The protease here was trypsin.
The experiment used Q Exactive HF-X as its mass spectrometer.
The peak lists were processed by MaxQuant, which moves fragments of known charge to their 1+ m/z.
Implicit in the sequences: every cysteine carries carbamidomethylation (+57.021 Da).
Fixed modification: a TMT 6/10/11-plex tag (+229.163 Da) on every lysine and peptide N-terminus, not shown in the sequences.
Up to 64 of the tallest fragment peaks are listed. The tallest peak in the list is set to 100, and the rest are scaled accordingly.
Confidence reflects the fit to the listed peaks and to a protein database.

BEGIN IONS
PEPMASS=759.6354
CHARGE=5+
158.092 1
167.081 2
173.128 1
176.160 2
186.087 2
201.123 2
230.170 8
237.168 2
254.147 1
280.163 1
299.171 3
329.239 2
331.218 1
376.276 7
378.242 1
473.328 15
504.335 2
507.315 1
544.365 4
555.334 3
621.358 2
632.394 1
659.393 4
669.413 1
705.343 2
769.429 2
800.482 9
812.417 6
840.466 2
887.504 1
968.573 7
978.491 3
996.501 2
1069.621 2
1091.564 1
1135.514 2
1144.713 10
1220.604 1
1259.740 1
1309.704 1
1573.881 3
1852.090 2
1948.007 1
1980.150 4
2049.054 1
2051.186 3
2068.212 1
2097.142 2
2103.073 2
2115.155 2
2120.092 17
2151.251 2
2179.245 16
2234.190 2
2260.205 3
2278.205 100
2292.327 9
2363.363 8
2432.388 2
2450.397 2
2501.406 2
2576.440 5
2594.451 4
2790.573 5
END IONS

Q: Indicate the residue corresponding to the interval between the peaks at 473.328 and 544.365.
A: For a gap of 71.037, the match is alanine (A), with residue mass 71.037.

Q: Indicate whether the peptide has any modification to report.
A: No.

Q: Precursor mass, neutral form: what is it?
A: 3793.141 Da, obtained as 5 × (m/z − 1.00728).

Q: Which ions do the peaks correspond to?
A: 2179.245 is b13, 473.328 is y2, 2292.327 is b14, 2363.363 is b15, 230.170 is intact tag, 376.276 is y1, 2576.440 is b18-H2O, 2790.573 is b20-H2O, 2594.451 is b18, 1980.150 is b11, 544.365 is y3, 659.393 is y4, 2051.186 is b12, 299.171 is int GLQ, 2450.397 is b16, 2432.388 is b16-H2O, 2151.251 is a13, 1852.090 is b10, 237.168 is y2²⁺, 887.504 is y6

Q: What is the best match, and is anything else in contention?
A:
1) KNHEEEVKGLQAQIASSGLTVEVDAPK	99%

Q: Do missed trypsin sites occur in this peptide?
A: Yes, 2; the enzyme did not cut after K1 and K8.